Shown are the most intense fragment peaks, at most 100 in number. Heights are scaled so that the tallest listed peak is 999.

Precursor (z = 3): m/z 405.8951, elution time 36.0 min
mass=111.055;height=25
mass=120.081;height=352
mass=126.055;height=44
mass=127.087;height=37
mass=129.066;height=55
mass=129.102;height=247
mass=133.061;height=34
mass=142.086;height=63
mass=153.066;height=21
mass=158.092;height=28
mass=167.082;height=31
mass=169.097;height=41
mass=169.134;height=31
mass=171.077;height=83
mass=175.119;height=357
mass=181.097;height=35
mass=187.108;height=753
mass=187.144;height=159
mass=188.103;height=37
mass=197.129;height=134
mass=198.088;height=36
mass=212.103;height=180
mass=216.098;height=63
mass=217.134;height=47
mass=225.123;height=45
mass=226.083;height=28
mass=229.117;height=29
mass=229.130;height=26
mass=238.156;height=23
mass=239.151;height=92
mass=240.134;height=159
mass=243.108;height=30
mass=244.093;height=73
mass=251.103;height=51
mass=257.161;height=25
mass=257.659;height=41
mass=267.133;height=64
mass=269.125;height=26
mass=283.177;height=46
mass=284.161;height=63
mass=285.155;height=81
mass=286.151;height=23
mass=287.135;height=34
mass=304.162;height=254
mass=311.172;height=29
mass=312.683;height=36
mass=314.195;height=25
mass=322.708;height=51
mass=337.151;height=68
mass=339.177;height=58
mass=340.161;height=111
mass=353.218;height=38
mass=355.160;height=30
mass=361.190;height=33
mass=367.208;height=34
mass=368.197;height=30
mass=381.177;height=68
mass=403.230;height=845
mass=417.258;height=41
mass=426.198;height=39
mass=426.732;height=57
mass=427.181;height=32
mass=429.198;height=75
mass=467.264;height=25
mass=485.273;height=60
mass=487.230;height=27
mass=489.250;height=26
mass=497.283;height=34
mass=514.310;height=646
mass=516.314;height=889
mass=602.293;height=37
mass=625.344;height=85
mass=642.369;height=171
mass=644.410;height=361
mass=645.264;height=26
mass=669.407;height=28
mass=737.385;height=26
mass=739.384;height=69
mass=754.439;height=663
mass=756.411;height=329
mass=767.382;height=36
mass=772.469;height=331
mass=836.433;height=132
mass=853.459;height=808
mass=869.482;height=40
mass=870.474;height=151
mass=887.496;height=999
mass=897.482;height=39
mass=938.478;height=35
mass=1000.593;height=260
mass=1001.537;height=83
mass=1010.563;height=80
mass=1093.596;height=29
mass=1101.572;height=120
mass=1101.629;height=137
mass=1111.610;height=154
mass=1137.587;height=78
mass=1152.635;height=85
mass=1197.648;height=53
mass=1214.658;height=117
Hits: {"NTIDQKIVER": "99%"}
Precursor mass error: +1.3 ppm; Bond coverage: 9 of 9; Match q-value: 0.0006; Protein's organism: Homo sapiens; Residues the ladder does not order: none
Assigned peaks: y1-NH3 = 158.092, y1 = 175.119, a2 = 188.103, b2-H2O = 198.088, b2 = 216.098, y2-H2O = 286.151, y2-NH3 = 287.135, y2 = 304.162, b3-H2O = 311.172, y5-NH3(2+) = 314.195, y5(2+) = 322.708, y3 = 403.230, b4-H2O = 426.198, b4-NH3 = 427.181, internal IDQK = 485.273, y4 = 516.314, y5 = 644.410, y6 = 772.469, y7-H2O = 869.482, y7-NH3 = 870.474, y7 = 887.496, y9 = 1101.629

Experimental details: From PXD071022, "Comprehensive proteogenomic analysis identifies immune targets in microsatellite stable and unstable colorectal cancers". Sample: Homo sapiens. Sample conditions: material: primary tumor tissue (colon); clinical group: colorectal adenocarcinoma; extract: HLA class I peptides (W6/32 immunoprecipitation). Digestion protocol: none (no protease). The instrument used was Orbitrap Ascend.